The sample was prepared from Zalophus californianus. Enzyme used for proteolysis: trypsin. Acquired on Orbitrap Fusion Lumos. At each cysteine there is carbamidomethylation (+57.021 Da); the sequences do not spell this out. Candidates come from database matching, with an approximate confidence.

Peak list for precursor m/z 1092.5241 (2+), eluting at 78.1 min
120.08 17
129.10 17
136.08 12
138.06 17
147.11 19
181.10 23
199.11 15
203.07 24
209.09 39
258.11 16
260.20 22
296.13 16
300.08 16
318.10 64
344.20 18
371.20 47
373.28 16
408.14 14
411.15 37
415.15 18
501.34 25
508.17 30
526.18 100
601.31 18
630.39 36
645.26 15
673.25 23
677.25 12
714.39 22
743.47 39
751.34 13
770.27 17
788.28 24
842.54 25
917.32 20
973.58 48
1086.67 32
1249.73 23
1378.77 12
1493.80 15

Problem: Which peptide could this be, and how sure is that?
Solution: EPSDDFDEYIMVIEQIIK [99%]

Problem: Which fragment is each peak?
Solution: y1 (147.11), y2 (260.20), y3 (373.28), y4 (501.34), y5 (630.39), y6 (743.47), y7 (842.54), y8 (973.58), y9 (1086.67), y10 (1249.73), y11 (1378.77), y12 (1493.80), y1-H2O (129.10), b2-H2O (209.09), b3-H2O (296.13), b4-H2O (411.15), b5-H2O (526.18), b6-H2O (673.25), b7-H2O (788.28), b8-H2O (917.32), a2 (199.11), internal SD (203.07), internal EQ (258.11), internal SDD-H2O (300.08), internal SDD (318.10), internal IMV (344.20), internal IEQ (371.20), internal DEY (408.14), internal PSDD (415.15), internal PSDDFD (677.25), imm F (120.08), imm Y (136.08)

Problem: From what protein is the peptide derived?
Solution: Complement C3 (C3, A0A6J2C6Z1), residues 1551 to 1568.

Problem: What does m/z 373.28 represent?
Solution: The peak at m/z 373.28 belongs to y3, i.e. the last 3 residues (IIK), charge 1+.

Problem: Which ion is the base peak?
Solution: m/z 526.18 = b5-H2O; the first 5 residues (EPSDD), charge 1+ after loss of water.

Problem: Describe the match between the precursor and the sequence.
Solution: A theoretical m/z of 1092.5245 puts the error at -0.3 ppm.